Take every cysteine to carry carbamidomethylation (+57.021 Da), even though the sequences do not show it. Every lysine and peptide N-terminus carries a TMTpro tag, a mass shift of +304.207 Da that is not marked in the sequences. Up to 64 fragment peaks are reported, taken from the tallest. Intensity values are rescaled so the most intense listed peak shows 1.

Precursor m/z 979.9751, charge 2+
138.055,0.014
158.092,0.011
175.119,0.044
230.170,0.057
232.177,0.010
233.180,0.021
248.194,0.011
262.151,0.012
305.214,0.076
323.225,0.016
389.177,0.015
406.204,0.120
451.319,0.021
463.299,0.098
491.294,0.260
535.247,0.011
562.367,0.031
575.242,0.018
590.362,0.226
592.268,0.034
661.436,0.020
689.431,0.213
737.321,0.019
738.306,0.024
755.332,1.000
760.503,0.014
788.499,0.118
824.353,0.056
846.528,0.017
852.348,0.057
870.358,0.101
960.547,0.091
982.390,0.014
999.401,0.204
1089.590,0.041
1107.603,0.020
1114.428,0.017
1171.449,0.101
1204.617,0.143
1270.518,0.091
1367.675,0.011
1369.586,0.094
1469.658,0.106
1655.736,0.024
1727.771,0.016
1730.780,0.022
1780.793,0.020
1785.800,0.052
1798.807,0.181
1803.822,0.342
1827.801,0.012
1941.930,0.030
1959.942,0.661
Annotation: 175.119 -> y1 +R; 262.151 -> y2 +S; 406.204 -> y4 +GS; 535.247 -> y5 +E; 592.268 -> y6 +G; 755.332 -> y7 +Y; 870.358 -> y8 +N[Deamidated]; 999.401 -> y9 +E; 1114.428 -> y10 +D; 1171.449 -> y11 +G; 1270.518 -> y12 +V; 1369.586 -> y13 +V; 491.294 -> b1 +W; 590.362 -> b2 +V; 689.431 -> b3 +V; 788.499 -> b4 +V; 960.547 -> b6 +GD; 1089.590 -> b7 +E; 1204.617 -> b8 +N[Deamidated]; 1367.675 -> b9 +Y; 158.092 -> y1-NH3; 389.177 -> y4-NH3; 575.242 -> y6-NH3; 737.321 -> y7-H2O; 738.306 -> y7-NH3; 852.348 -> y8-H2O; 463.299 -> a1; 562.367 -> a2; 661.436 -> a3; 760.503 -> a4; 305.214 -> cleaved tag
Putative peptide: WVVVGDEN[Deamidated]YGEGSSR
Conf.: 99%
Competing matches: none close
Modified residues: deamidation on N8
Monoisotopic mass: 1957.9342 Da
Precursor mass error: +0.7 ppm
Explained intensity: 66%
Backbone bonds with an ion: 13 of 14
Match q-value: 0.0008
From protein: Aconitate hydratase, mitochondrial (ACO2, A0A9F2KV47)
Residues: 659-673

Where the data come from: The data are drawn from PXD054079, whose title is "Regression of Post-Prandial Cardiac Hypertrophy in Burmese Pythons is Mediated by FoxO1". Sample source (organism): Python bivittatus. Protease used: trypsin. Instrument: Q Exactive HF-X. Multiply charged fragments may be listed at their singly charged m/z, since the data were charge-deconvoluted.